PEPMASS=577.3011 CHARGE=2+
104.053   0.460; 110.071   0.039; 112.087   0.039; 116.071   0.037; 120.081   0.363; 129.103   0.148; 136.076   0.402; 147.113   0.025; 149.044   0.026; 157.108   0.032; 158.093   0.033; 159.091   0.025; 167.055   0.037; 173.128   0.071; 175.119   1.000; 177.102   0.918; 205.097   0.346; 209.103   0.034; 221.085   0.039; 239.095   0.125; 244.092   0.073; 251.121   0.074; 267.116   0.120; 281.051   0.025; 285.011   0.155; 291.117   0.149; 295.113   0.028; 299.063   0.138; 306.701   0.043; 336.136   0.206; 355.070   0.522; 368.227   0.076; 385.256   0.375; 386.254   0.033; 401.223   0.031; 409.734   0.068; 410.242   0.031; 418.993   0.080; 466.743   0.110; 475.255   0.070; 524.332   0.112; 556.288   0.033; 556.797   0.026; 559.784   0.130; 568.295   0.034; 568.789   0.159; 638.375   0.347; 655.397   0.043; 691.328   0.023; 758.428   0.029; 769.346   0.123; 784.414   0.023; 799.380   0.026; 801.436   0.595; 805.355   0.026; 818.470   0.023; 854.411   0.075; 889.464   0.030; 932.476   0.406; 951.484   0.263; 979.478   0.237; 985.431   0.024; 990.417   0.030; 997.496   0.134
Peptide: GFMYNRPLR
How sure: 0.99
Modified residues: none; Chemical formula: C52H80N16O12S; Mass error: +1.2 ppm; Matched intensity: 73%; Protein's organism: Felis catus; Observed mass: 1152.588 Da; Order not fixed by the main ion series: G1-F2, N5-R6, P7-L8
Assigned peaks: 175.119 y1; 177.102 a2; 801.436 y6-NH3; 104.053 M immonium; 932.476 y7-NH3; 136.076 Y immonium; 385.256 y3; 120.081 F immonium; 638.375 y5-NH3; 205.097 b2; 951.484 a8; 979.478 b8; 336.136 b3; 568.789 p-NH3^2; 769.346 b6; 267.116 int. MY-CO; 524.332 y4-NH3; 466.743 y7-NH3^2; 368.227 y3-NH3; 475.255 y7^2; 409.734 y6^2; 655.397 y5; 112.087 R-NH3 immonium; 568.295 p-H2O^2; 158.093 y1-NH3; 157.108 y1-H2O; 401.223 y6-NH3^2; 295.113 int. MY; 818.470 y6

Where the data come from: Derived from Felis catus. Sample conditions: strain: domestic short hair; material: kidney; health: AA amyloidosis with renal failure; setting: animal shelter. Digested with trypsin. Which instrument and fragmentation? Q Exactive and HCD.